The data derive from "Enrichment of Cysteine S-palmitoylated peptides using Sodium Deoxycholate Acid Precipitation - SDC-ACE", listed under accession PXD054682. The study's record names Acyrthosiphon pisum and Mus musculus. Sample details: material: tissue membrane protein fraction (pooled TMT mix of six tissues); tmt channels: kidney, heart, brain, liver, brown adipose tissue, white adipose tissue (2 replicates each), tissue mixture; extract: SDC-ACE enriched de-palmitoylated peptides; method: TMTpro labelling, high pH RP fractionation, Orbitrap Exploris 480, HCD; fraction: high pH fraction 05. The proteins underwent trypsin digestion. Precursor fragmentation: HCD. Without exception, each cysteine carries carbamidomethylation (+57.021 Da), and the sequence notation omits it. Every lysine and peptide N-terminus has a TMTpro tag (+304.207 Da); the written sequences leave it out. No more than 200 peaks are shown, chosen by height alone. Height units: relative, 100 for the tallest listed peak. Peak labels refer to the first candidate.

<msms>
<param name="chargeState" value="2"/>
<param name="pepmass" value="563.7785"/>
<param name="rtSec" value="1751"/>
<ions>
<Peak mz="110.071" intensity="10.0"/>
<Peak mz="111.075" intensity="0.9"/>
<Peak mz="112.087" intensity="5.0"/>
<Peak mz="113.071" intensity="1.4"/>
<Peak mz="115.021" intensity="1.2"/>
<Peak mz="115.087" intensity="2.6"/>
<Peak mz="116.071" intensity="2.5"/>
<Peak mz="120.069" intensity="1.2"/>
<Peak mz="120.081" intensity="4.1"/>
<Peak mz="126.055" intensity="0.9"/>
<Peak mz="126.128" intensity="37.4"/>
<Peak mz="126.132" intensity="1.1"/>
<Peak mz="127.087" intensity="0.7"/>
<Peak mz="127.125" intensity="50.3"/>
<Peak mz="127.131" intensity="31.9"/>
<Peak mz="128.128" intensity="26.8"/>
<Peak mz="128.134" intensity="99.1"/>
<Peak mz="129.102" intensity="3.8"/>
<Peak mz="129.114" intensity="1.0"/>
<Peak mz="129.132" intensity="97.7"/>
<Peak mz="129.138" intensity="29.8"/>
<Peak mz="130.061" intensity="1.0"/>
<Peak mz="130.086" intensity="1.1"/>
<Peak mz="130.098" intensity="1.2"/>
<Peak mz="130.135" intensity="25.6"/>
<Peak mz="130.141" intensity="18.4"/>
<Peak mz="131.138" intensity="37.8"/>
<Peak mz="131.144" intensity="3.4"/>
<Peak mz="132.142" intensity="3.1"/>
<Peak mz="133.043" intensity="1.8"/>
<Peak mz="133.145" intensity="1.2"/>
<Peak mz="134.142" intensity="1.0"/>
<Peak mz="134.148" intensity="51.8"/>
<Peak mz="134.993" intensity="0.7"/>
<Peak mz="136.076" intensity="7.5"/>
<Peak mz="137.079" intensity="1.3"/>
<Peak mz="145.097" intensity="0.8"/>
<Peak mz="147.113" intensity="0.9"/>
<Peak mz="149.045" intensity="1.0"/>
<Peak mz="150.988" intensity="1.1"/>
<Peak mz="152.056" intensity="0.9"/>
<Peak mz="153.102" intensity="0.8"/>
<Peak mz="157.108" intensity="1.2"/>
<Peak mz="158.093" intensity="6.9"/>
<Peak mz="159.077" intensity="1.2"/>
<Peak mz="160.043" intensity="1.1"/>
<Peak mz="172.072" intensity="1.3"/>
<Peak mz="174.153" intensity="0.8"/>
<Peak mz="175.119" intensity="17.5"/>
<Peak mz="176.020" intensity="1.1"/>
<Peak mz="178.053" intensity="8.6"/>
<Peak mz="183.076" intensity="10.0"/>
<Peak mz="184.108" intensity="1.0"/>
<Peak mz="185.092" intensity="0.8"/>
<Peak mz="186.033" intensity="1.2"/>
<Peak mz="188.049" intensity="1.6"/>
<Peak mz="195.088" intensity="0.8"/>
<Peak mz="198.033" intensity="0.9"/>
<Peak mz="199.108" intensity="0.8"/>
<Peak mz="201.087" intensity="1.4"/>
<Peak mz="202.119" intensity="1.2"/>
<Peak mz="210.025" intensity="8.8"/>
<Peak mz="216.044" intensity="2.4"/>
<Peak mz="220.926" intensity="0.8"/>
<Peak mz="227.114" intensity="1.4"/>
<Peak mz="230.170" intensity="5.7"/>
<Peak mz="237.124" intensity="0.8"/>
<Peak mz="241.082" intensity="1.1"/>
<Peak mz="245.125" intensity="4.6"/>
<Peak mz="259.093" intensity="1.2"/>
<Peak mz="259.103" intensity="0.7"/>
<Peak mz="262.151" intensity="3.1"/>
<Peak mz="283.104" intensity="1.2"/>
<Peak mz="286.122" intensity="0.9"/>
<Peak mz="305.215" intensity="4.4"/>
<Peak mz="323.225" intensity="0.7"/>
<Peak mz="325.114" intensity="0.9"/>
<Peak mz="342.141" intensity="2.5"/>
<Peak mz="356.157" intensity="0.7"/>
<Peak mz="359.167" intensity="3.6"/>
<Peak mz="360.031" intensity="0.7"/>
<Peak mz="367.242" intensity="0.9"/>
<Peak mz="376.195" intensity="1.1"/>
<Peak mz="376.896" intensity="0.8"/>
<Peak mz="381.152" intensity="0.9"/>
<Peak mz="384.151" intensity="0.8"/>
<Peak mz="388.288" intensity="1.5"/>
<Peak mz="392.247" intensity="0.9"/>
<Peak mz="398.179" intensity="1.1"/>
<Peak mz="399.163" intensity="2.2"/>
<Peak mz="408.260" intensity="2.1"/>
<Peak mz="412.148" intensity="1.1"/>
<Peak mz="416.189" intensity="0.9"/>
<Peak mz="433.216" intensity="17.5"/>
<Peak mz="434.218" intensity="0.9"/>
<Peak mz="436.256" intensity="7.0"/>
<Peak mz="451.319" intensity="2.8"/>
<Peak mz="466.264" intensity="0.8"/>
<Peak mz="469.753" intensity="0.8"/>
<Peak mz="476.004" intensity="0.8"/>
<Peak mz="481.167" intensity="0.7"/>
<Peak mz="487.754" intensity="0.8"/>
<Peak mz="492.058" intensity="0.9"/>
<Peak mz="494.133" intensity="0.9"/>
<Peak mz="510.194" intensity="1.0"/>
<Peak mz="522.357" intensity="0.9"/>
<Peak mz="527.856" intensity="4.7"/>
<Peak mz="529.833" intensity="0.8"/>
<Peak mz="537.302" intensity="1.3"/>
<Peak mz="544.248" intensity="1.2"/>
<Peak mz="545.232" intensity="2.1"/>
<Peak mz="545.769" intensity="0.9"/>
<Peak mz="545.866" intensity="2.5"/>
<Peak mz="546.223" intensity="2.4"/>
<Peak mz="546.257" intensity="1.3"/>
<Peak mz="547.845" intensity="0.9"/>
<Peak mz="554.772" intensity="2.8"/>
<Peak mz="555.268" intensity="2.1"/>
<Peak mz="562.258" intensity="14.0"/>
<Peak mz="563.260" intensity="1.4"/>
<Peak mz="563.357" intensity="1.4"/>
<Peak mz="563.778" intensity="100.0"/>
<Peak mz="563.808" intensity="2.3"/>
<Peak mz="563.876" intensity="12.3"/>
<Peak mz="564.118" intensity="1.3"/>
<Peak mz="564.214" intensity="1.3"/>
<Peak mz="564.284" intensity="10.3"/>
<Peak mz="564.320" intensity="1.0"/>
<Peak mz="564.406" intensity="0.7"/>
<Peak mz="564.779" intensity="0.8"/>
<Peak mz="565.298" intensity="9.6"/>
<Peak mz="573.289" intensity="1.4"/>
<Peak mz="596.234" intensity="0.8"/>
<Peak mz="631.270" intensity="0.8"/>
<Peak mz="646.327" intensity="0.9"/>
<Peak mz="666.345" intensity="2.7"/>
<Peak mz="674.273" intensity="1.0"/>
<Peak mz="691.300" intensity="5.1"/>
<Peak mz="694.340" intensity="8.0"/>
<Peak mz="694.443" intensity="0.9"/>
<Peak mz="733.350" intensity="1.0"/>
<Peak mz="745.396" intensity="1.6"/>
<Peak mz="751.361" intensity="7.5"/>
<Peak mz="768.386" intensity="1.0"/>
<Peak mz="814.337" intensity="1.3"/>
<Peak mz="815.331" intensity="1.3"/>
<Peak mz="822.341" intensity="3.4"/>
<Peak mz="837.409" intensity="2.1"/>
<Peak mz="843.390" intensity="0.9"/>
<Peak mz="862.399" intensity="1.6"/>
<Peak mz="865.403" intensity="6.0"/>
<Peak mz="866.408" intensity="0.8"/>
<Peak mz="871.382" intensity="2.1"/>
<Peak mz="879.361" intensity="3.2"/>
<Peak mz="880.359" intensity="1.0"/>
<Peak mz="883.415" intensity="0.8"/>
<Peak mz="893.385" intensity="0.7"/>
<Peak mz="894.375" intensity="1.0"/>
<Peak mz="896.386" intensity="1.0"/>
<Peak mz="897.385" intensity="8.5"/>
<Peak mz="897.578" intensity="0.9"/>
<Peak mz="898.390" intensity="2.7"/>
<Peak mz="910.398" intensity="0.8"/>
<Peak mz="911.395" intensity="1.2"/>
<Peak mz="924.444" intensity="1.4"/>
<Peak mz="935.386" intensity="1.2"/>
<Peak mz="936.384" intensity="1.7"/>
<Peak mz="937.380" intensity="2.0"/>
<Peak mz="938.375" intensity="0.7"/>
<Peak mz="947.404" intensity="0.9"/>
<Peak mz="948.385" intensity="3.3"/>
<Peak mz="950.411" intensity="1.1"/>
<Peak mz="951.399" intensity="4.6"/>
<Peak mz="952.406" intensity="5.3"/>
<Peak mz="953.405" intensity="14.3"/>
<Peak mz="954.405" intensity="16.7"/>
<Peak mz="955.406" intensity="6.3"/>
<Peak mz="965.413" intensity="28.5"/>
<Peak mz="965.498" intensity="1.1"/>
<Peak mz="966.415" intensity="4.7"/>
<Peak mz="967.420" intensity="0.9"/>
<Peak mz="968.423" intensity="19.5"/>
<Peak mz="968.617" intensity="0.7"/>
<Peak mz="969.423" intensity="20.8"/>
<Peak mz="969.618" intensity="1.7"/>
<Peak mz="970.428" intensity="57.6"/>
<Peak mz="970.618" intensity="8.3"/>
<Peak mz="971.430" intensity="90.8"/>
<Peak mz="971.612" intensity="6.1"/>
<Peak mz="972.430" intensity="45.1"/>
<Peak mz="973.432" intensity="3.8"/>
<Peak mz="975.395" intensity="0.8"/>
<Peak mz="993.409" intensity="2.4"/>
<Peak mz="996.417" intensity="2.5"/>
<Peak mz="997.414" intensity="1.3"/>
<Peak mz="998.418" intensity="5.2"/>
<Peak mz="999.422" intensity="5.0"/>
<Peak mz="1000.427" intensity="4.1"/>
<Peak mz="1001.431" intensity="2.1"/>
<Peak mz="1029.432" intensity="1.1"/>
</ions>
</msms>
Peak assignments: 175.119 -> y1 +R, 262.151 -> y2 +S, 376.195 -> y3 +N, 433.216 -> y4 +G, 691.300 -> y6 +EE, 436.256 -> b1 +M, 694.340 -> b3 +EE, 751.361 -> b4 +G, 865.403 -> b5 +N, 157.108 -> y1-H2O, 158.093 -> y1-NH3, 245.125 -> y2-NH3, 359.167 -> y3-NH3, 416.189 -> y4-NH3, 544.248 -> y5-H2O, 545.232 -> y5-NH3, 674.273 -> y6-NH3, 733.350 -> b4-H2O, 408.260 -> a1, 537.302 -> a2, 666.345 -> a3, 837.409 -> a5, 554.772 -> parent-H2O 2+, 563.778 -> parent 2+, 112.087 -> immonium R-NH3, 129.114 -> immonium R, 305.215 -> whole tag, 126.128 -> reporter, 126.132 -> reporter, 127.125 -> reporter, 127.131 -> reporter, 128.128 -> reporter, 128.134 -> reporter, 129.132 -> reporter, 129.138 -> reporter, 130.135 -> reporter, 130.141 -> reporter, 131.138 -> reporter, 131.144 -> reporter, 132.142 -> reporter, 133.145 -> reporter, 134.142 -> reporter, 134.148 -> reporter, 434.218 -> y4 M+1, 866.408 -> b5 M+1
Match: MEEGNSR
Conf.: confident, 98%
Alternatives: none found
Modifications: only the fixed ones | Elemental formula: C38[13C]7H76N12[15N]2O17S | Calculated mass: 1125.5409 Da | Precursor error: +1.4 ppm | Bonds covered: 5 of 6 | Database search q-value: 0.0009 | Protein's organism: Mus musculus | Precursor neutral mass: 1125.542 Da | Residues whose order the peaks leave open: none